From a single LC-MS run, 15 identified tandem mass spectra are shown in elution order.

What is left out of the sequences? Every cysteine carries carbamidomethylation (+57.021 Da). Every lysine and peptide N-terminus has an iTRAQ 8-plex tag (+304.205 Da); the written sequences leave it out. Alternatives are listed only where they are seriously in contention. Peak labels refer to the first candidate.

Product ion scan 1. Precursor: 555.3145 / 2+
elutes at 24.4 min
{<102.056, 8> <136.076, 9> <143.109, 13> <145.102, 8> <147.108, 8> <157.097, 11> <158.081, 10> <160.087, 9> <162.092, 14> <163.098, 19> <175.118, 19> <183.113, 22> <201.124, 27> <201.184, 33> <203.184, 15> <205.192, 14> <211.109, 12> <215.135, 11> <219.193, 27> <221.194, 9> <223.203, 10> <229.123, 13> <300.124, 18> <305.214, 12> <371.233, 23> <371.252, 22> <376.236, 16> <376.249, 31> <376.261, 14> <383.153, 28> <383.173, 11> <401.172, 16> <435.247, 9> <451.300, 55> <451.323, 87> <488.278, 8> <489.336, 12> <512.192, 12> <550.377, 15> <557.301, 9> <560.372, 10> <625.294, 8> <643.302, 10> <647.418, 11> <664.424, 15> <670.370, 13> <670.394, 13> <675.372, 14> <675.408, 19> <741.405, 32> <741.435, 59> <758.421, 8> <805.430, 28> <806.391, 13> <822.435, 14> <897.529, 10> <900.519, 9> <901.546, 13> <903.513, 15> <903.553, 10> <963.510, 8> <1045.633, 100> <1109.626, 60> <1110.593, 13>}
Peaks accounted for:
| m/z | ion |
|---|---|
| 175.118 | y1 |
| 435.247 | y3 |
| 376.249 | b1 |
| 489.336 | b2 |
| 560.372 | b3 |
| 675.408 | b4 |
| 822.435 | b5 |
| 557.301 | y5-CH4SO |
| 670.394 | y6-CH4SO |
| 1109.626 | prec |
| 305.214 | intact tag |
Candidates: {"AIADM[Oxidation]LR": 0.90}
Explained intensity: 17%
Bonds covered: 6 of 6
Observed mass: 1108.614 Da

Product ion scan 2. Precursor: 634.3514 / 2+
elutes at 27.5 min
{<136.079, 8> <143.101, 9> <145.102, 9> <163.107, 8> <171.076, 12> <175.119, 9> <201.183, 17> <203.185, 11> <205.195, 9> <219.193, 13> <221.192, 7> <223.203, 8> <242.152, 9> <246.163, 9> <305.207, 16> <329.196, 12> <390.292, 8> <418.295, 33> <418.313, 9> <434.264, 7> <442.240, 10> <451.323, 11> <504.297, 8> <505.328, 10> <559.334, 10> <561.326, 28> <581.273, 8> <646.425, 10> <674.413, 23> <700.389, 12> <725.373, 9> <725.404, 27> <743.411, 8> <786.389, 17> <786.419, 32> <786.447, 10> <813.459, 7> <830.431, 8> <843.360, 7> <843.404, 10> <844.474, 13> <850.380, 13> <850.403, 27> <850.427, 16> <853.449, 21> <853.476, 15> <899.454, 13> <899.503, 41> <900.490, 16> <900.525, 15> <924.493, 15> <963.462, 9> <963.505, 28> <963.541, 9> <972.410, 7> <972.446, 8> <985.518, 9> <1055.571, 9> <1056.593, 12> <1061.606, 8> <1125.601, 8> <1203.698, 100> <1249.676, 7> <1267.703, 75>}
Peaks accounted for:
| m/z | ion |
|---|---|
| 175.119 | y1 |
| 850.403 | y7 |
| 418.295 | b1 |
| 505.328 | b2 |
| 329.196 | y3-CH4SO |
| 1267.703 | prec |
Candidates: {"ISQLEM[Oxidation]AR": 0.90}
Explained intensity: 17%
Bonds covered: 3 of 7
Observed mass: 1266.688 Da

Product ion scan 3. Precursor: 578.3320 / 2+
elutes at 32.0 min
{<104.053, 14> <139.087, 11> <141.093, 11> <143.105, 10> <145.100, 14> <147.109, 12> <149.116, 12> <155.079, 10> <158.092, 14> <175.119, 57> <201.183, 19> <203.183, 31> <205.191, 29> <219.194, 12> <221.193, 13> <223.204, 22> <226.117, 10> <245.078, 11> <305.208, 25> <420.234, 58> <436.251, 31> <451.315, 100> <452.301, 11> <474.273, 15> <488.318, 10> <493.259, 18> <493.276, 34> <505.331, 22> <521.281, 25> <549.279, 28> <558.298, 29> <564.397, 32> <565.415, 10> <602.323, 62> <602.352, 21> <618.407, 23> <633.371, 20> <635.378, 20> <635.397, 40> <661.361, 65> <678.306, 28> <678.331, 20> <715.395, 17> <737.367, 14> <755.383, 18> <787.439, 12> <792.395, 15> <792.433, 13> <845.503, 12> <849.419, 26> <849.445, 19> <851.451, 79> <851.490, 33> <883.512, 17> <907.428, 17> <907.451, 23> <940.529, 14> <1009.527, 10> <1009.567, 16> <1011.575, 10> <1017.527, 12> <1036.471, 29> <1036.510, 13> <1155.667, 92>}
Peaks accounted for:
| m/z | ion |
|---|---|
| 175.119 | y1 |
| 488.318 | y4 |
| 635.378 | y5 |
| 521.281 | b2 |
| 755.383 | b4 |
| 158.092 | y1-NH3 |
| 737.367 | b4-H2O |
| 1155.667 | prec |
Candidates: {"TDFSILR": 0.90}
Explained intensity: 16%
Bonds covered: 4 of 6
Observed mass: 1154.649 Da

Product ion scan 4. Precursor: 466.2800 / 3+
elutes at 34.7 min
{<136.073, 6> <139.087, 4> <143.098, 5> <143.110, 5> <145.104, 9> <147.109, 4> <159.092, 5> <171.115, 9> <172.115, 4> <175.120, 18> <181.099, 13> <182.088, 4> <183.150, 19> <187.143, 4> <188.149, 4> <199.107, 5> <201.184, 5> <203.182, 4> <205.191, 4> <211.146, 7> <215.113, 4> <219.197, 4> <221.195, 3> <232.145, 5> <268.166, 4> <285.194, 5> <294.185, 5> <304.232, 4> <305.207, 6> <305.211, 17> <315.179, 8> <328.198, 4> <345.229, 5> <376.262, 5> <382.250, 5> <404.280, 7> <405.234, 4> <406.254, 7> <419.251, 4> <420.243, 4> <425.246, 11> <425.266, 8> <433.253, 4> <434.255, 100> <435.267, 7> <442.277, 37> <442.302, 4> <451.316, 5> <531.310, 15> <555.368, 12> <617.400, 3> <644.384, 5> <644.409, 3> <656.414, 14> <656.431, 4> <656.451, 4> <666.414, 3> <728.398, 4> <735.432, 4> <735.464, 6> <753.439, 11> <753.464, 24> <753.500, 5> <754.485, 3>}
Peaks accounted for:
| m/z | ion |
|---|---|
| 175.120 | y1 |
| 345.229 | y3 |
| 442.277 | y4 |
| 555.368 | y5 |
| 656.414 | y6 |
| 753.464 | y7 |
| 434.255 | b1 |
| 531.310 | b2 |
| 644.384 | b3 |
| 215.113 | y2-NH3 |
| 328.198 | y3-NH3 |
| 425.246 | y4-NH3 |
| 735.464 | y7-H2O |
| 425.266 | y8-NH3++ |
| 406.254 | a1 |
| 171.115 | int(LG) |
| 181.099 | int(PT-H2O) |
| 183.150 | int(PL-CO) |
| 199.107 | int(PT) |
| 211.146 | int(PL) |
| 268.166 | int(PLG) |
Candidates: {"EPLPTLPLGR": 0.90}
Explained intensity: 60%
Bonds covered: 8 of 9
Observed mass: 1395.818 Da

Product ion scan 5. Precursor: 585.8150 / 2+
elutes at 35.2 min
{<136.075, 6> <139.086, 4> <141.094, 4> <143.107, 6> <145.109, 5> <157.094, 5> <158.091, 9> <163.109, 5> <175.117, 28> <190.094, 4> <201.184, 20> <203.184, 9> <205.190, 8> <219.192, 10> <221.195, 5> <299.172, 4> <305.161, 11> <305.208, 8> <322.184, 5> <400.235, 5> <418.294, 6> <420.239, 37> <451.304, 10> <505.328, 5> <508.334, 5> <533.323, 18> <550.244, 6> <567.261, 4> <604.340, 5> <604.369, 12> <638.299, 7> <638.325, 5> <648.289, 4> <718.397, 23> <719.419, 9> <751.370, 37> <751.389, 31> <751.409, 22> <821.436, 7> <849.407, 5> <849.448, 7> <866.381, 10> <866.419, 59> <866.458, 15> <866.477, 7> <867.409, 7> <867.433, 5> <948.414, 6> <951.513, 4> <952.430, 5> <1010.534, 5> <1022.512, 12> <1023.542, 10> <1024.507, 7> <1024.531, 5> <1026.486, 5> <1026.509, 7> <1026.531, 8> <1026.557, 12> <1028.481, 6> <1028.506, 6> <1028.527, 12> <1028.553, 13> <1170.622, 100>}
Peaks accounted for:
| m/z | ion |
|---|---|
| 175.117 | y1 |
| 322.184 | y2 |
| 567.261 | y4 |
| 638.299 | y5 |
| 751.389 | y6 |
| 420.239 | b1 |
| 533.323 | b2 |
| 604.369 | b3 |
| 718.397 | b4 |
| 849.448 | b5 |
| 158.091 | y1-NH3 |
| 305.161 | y2-NH3 |
| 550.244 | y4-NH3 |
| 505.328 | a2 |
| 1170.622 | prec |
| 299.172 | int(LAN) |
Candidates: {"DLANMFR": 0.99}
Explained intensity: 41%
Bonds covered: 6 of 6
Observed mass: 1169.615 Da

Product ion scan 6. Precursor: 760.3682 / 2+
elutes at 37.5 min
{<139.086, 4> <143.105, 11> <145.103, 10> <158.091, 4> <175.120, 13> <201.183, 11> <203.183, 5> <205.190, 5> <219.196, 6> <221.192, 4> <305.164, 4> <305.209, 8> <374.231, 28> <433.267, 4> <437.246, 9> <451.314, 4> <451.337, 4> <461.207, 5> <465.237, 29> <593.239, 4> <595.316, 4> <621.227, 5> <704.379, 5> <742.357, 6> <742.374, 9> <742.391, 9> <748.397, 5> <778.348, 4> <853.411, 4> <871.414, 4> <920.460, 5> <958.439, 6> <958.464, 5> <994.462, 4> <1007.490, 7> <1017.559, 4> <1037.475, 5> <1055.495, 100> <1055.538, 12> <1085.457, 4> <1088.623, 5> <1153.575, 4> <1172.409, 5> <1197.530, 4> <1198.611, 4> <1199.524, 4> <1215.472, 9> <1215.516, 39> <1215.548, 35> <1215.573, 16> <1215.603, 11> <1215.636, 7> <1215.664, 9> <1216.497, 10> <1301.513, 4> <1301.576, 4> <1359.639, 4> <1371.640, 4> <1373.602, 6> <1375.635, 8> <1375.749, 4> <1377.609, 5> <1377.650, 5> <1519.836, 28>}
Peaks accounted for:
| m/z | ion |
|---|---|
| 175.120 | y1 |
| 742.374 | y5 |
| 871.414 | y6 |
| 958.439 | y7 |
| 1055.495 | y8 |
| 465.237 | b1 |
| 1085.457 | b6 |
| 158.091 | y1-NH3 |
| 305.164 | y2-NH3 |
| 853.411 | y6-H2O |
| 1037.475 | y8-H2O |
| 437.246 | a1 |
| 621.227 | int(PSEFC) |
| 305.209 | intact tag |
Candidates: {"CPSEFCLFR": 0.99}
Explained intensity: 33%
Bonds covered: 6 of 8
Observed mass: 1518.722 Da

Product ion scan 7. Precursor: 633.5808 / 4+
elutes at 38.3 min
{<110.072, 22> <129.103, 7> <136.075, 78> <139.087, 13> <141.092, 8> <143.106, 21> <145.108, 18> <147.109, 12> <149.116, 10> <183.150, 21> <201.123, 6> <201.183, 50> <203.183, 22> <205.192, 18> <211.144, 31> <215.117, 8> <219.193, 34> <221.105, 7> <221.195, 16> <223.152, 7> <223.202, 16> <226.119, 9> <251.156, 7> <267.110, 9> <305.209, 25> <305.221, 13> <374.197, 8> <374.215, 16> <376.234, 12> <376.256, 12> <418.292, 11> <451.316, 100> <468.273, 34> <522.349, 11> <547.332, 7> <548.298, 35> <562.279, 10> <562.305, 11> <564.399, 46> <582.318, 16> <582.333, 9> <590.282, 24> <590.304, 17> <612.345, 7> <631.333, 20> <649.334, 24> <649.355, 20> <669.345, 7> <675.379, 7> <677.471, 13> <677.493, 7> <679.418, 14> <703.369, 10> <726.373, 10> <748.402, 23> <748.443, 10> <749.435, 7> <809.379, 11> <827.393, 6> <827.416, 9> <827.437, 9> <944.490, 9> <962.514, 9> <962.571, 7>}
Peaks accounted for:
| m/z | ion |
|---|---|
| 451.316 | y1 |
| 564.399 | y2 |
| 679.418 | y3 |
| 468.273 | b1 |
| 582.318 | b2 |
| 669.345 | b3 |
| 726.373 | b4 |
| 827.416 | b5 |
| 136.075 | imm. Y |
| 305.209 | intact tag |
Candidates: {"YNSGTYNNQYMVLDLK": 0.99}
Explained intensity: 31%
Bonds covered: 8 of 15
Observed mass: 2530.294 Da

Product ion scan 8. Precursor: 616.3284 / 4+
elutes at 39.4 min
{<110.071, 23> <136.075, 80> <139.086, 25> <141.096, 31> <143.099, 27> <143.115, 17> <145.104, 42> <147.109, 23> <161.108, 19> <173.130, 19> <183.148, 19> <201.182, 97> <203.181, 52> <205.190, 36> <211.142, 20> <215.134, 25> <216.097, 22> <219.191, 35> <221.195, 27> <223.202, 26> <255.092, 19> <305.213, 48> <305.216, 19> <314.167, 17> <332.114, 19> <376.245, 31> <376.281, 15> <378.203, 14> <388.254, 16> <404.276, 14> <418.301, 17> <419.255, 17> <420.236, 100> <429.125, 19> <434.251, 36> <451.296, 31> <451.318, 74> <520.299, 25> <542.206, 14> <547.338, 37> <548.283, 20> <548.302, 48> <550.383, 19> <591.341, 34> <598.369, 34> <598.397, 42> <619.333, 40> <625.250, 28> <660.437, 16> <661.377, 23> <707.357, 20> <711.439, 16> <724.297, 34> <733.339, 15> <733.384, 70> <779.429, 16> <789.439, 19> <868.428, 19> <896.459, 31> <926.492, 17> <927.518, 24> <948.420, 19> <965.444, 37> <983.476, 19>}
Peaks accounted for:
| m/z | ion |
|---|---|
| 451.318 | y1 |
| 598.397 | y2 |
| 420.236 | b1 |
| 548.302 | b2 |
| 619.333 | b3 |
| 733.384 | b4 |
| 983.476 | b6 |
| 965.444 | b6-H2O |
| 520.299 | a2 |
| 591.341 | a3 |
| 136.075 | imm. Y |
| 305.213 | intact tag |
Candidates: {"DQANYSLNTDDPLIFK": 0.90}
Explained intensity: 32%
Bonds covered: 7 of 15
Observed mass: 2461.284 Da

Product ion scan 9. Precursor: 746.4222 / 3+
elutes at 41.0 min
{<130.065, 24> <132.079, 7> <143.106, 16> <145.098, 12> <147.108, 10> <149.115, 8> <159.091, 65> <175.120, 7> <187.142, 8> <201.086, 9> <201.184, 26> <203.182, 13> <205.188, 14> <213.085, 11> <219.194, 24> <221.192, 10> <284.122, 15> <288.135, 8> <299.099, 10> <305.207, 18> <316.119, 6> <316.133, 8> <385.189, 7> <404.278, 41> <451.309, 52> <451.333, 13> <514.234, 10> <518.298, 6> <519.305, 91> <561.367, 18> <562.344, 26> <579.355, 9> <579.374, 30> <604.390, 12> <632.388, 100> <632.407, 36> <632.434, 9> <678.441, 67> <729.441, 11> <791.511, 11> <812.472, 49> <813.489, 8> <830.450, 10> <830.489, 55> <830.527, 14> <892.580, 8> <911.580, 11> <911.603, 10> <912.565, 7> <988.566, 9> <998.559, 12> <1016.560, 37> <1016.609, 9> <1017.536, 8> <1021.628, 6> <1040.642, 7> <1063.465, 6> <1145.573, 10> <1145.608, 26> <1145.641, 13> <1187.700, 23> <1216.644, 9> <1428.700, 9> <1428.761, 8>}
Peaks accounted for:
| m/z | ion |
|---|---|
| 579.374 | y2 |
| 678.441 | y3 |
| 892.580 | y5 |
| 404.278 | b1 |
| 519.305 | b2 |
| 632.388 | b3 |
| 729.441 | b4 |
| 830.489 | b5 |
| 1016.560 | b6 |
| 1145.608 | b7 |
| 1216.644 | b8 |
| 562.344 | y2-NH3 |
| 812.472 | b5-H2O |
| 998.559 | b6-H2O |
| 604.390 | a3 |
| 988.566 | a6 |
| 201.086 | int(EA) |
| 159.091 | imm. W |
Candidates: {"VDLPTWEAETIVQK": 0.99}
Explained intensity: 53%
Bonds covered: 11 of 13
Observed mass: 2236.245 Da

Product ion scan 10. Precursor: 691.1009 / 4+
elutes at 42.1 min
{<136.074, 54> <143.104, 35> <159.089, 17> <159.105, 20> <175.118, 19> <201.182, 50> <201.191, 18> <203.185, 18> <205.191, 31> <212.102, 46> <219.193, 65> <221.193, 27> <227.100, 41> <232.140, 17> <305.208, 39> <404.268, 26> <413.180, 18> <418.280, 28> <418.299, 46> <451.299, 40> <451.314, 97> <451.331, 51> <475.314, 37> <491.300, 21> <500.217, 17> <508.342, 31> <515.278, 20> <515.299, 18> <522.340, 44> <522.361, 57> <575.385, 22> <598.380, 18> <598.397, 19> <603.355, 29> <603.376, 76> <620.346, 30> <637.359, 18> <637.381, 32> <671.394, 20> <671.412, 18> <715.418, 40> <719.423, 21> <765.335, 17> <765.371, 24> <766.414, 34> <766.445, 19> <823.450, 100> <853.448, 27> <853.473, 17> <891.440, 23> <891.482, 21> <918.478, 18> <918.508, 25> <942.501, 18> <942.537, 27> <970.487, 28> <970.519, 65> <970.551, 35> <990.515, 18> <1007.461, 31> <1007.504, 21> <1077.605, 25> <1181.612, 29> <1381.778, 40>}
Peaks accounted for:
| m/z | ion |
|---|---|
| 451.314 | y1 |
| 522.361 | y2 |
| 637.381 | y3 |
| 766.414 | y4 |
| 853.448 | y5 |
| 418.299 | b1 |
| 475.314 | b2 |
| 603.376 | b3 |
| 766.445 | b4 |
| 823.450 | b5 |
| 970.519 | b6 |
| 1181.612 | b8 |
| 620.346 | y3-NH3 |
| 575.385 | a3 |
| 413.180 | int(PEW) |
| 136.074 | imm. Y |
| 159.089 | imm. W |
| 305.208 | intact tag |
Candidates: {"LGQYGFPNPEWSEVSEDAK": 0.99}
Explained intensity: 39%
Bonds covered: 12 of 18
Observed mass: 2760.374 Da

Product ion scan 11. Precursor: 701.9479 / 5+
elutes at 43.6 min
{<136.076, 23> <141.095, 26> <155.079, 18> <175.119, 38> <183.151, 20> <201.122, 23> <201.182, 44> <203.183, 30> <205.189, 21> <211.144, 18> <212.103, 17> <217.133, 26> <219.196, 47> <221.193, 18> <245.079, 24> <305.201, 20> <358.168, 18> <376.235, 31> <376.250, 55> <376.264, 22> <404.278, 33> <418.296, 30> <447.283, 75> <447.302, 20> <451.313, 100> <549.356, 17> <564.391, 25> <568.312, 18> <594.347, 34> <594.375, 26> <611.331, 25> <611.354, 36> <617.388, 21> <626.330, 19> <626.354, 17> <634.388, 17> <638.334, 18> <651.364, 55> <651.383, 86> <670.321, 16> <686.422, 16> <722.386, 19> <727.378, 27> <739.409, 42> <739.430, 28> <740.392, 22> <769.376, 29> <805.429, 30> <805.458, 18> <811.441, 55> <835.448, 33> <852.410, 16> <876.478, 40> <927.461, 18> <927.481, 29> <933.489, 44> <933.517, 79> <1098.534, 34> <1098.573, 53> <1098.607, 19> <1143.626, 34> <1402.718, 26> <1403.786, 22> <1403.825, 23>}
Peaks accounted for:
| m/z | ion |
|---|---|
| 451.313 | y1 |
| 611.354 | y2 |
| 740.392 | y3 |
| 811.441 | y4 |
| 1098.573 | y7 |
| 376.250 | b1 |
| 447.283 | b2 |
| 594.347 | b3 |
| 651.383 | b4 |
| 805.458 | b6 |
| 876.478 | b7 |
| 933.517 | b8 |
| 1143.626 | b10 |
| 722.386 | y3-H2O |
| 212.103 | int(GPG) |
Candidates: {"AAFGPGAGPIMLDEVECTGTESSLAECK": 0.90}
Explained intensity: 36%
Bonds covered: 13 of 27
Observed mass: 3504.703 Da

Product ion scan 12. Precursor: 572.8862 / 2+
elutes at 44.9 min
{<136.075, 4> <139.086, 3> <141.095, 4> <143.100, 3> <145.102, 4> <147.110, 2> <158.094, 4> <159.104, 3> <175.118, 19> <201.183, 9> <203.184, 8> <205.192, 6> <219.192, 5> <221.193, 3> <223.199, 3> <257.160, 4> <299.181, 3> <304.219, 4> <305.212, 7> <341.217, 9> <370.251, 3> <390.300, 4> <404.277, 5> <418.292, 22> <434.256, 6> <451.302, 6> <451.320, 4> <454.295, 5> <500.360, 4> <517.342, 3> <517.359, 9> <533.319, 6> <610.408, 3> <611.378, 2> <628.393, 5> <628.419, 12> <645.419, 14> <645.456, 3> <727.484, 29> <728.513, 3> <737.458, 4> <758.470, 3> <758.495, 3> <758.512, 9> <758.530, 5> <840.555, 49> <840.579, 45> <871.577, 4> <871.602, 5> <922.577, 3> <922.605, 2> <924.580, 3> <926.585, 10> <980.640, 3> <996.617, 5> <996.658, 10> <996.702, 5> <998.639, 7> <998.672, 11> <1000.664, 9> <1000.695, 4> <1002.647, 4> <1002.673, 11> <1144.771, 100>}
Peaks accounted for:
| m/z | ion |
|---|---|
| 175.118 | y1 |
| 500.360 | y4 |
| 628.419 | y5 |
| 727.484 | y6 |
| 418.292 | b1 |
| 517.359 | b2 |
| 645.419 | b3 |
| 758.512 | b4 |
| 871.602 | b5 |
| 158.094 | y1-NH3 |
| 257.160 | y2-NH3 |
| 370.251 | y3-NH3 |
| 611.378 | y5-NH3 |
| 628.393 | b3-NH3 |
| 390.300 | a1 |
| 1144.771 | prec |
| 341.217 | int(VQL) |
| 305.212 | intact tag |
Candidates: {"LVQLLVR": 0.99}
Explained intensity: 46%
Bonds covered: 6 of 6
Observed mass: 1143.758 Da

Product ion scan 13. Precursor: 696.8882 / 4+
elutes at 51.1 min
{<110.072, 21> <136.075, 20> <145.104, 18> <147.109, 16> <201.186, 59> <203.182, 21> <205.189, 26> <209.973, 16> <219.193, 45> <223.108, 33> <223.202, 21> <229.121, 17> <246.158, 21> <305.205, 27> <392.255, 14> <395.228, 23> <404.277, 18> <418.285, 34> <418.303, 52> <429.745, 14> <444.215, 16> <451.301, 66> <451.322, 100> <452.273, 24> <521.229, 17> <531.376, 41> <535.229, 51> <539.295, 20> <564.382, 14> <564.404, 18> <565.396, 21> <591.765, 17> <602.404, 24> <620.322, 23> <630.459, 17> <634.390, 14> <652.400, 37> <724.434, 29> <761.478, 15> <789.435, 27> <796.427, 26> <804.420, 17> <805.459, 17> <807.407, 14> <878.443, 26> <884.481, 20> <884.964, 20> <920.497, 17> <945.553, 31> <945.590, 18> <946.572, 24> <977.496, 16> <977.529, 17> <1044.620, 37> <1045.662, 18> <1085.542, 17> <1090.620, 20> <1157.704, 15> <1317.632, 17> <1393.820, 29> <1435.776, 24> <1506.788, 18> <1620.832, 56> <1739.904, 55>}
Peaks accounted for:
| m/z | ion |
|---|---|
| 451.322 | y1 |
| 564.404 | y2 |
| 724.434 | y3 |
| 1085.542 | y6 |
| 920.497 | y14++ |
| 977.529 | y15++ |
| 418.303 | b1 |
| 531.376 | b2 |
| 945.553 | b7 |
| 1044.620 | b8 |
| 1157.704 | b9 |
Candidates: {"ILATGANVILTTGGIDDMCLK": 0.99}
Explained intensity: 22%
Bonds covered: 10 of 20
Observed mass: 2783.524 Da

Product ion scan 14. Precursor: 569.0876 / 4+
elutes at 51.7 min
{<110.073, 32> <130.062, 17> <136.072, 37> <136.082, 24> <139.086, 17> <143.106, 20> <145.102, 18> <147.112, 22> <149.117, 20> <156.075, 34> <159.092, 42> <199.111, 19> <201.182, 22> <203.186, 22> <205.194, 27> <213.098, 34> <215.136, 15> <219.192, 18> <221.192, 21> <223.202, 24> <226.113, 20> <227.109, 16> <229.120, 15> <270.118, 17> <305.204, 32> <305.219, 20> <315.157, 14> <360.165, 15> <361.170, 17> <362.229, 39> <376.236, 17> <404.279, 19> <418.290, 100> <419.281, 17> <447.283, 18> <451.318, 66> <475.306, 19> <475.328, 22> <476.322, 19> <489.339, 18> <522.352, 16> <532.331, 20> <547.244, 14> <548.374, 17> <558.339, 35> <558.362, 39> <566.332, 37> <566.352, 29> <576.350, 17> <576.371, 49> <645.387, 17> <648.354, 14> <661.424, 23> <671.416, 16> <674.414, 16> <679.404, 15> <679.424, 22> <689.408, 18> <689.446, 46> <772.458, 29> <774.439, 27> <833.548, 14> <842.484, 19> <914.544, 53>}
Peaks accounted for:
| m/z | ion |
|---|---|
| 451.318 | y1 |
| 566.352 | y2 |
| 679.424 | y3 |
| 842.484 | y4 |
| 362.229 | b1 |
| 576.371 | b3 |
| 689.446 | b4 |
| 661.424 | y3-H2O |
| 558.362 | b3-H2O |
| 914.544 | b7-H2O |
| 548.374 | a3 |
Candidates: {"GLTIVGSVLEGTYLDK": 0.90}
Explained intensity: 25%
Bonds covered: 7 of 15
Observed mass: 2272.321 Da

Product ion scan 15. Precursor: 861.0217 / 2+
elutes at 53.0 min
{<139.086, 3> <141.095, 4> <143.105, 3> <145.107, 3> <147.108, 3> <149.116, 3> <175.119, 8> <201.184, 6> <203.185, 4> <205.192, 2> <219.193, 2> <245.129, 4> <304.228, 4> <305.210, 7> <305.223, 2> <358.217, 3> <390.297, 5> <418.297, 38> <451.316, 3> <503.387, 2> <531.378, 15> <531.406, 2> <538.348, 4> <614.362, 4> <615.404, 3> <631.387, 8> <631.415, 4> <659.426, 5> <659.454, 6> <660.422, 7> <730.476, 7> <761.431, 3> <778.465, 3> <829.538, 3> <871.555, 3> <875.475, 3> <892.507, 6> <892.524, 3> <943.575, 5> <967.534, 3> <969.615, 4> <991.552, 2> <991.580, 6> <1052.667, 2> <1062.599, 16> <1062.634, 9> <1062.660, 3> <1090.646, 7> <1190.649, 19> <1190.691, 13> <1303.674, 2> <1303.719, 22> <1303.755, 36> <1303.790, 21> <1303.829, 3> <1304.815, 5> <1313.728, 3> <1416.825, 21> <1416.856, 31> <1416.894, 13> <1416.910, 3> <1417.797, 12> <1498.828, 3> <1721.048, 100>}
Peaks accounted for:
| m/z | ion |
|---|---|
| 175.119 | y1 |
| 631.387 | y5 |
| 778.465 | y6 |
| 892.507 | y7 |
| 991.580 | y8 |
| 1062.599 | y9 |
| 1190.649 | y10 |
| 1303.755 | y11 |
| 418.297 | b1 |
| 531.378 | b2 |
| 730.476 | b4 |
| 829.538 | b5 |
| 943.575 | b6 |
| 1090.646 | b7 |
| 614.362 | y5-NH3 |
| 761.431 | y6-NH3 |
| 875.475 | y7-NH3 |
| 390.297 | a1 |
| 503.387 | a2 |
| 1062.660 | a7 |
| 305.210 | intact tag |
Candidates: {"ILQAVNFPFLVR": 0.99}
Explained intensity: 36%
Bonds covered: 8 of 11
Observed mass: 1720.029 Da

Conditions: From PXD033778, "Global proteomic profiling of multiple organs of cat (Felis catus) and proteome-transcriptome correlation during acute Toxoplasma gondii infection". Source organism: Felis catus. Experimental condition: time: 7 days post-infection. Proteolytic enzyme: trypsin. Recorded on TripleTOF 5600.